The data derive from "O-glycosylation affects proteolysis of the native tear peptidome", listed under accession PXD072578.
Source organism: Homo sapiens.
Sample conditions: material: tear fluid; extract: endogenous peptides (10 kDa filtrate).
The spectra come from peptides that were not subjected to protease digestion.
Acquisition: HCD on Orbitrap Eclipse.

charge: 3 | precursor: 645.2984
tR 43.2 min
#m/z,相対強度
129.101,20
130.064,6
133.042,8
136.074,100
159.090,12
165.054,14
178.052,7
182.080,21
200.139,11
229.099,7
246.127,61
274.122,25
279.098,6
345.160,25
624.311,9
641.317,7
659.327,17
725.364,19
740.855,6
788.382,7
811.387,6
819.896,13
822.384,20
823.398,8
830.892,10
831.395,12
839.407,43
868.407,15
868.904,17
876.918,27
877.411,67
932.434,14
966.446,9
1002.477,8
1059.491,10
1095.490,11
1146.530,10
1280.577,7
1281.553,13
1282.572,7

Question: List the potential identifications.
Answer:
1. C(+57.02)LAKWESGYNTRATNY: 99%

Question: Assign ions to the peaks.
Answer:
- 136.07: imm Y
- 246.13: a2
- 839.41: y7
- 876.92: b15++
- 345.16: b3
- 274.12: b2
- 182.08: y1
- 822.38: y7-NH3
- 725.36: y6
- 868.90: b15-NH3++ iso1
- 659.33: b5
- 868.41: b15-NH3++
- 932.43: b8
- 819.90: b14++
- 831.40: y14++ iso1
- 159.09: imm W
- 1095.49: b9
- 200.14: AK internal
- 830.89: y14++
- 1146.53: y10
- 1059.49: y9
- 624.31: y5
- 1002.48: y8
- 133.04: a1
- 788.38: b6
- 641.32: b5-H2O
- 811.39: b14-NH3++
- 279.10: y2-NH3

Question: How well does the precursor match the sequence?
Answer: m/z (calc) = 645.3002; error = -2.8 ppm.